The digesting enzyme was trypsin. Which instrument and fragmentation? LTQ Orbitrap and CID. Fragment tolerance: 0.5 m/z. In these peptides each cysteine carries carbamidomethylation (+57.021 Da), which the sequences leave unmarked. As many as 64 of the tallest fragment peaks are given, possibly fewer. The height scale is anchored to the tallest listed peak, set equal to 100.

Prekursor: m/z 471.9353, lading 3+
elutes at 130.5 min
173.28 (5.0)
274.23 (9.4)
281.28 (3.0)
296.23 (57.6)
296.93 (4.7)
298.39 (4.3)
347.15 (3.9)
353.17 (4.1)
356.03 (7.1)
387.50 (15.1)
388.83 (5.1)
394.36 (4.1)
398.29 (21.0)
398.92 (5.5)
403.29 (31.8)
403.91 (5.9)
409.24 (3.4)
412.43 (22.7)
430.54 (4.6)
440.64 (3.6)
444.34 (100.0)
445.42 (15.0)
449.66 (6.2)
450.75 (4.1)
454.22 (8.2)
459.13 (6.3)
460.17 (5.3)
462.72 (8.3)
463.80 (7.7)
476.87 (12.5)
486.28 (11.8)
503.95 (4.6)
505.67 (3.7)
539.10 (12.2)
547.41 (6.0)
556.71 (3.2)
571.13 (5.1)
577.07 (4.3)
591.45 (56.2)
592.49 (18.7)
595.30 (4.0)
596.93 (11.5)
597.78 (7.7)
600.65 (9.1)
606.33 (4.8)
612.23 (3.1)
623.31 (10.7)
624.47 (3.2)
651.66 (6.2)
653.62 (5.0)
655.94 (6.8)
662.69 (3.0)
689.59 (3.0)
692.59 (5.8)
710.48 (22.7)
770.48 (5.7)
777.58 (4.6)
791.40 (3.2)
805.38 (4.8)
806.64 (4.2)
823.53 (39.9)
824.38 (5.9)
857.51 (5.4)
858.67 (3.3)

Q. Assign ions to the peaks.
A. {"y_2 +VR": 274.23, "y_4 +GL": 444.34, "y_5 +F": 591.45, "y_5²⁺": 296.23, "y_11²⁺": 600.65, "b_6": 623.31, "b_7 +S": 710.48, "b_8 +L": 823.53, "b_8²⁺": 412.43, "b_8-H2O²⁺": 403.29, "b_9-H2O²⁺": 476.87, "y_7-H2O²⁺ or y_3": 387.50, "y_4+i": 445.42, "y_5+i": 592.49, "b_6+i": 624.47, "b_8+i": 824.38}

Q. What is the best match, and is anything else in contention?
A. LTAHAESLFGLVR
ID confidence: very strong, 99%
Runners-up: none

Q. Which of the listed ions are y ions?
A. y2, y4, y5 and y11.

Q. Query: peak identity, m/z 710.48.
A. m/z 710.48 is due to b_7, that is, the first 7 residues (LTAHAES), charge 1+.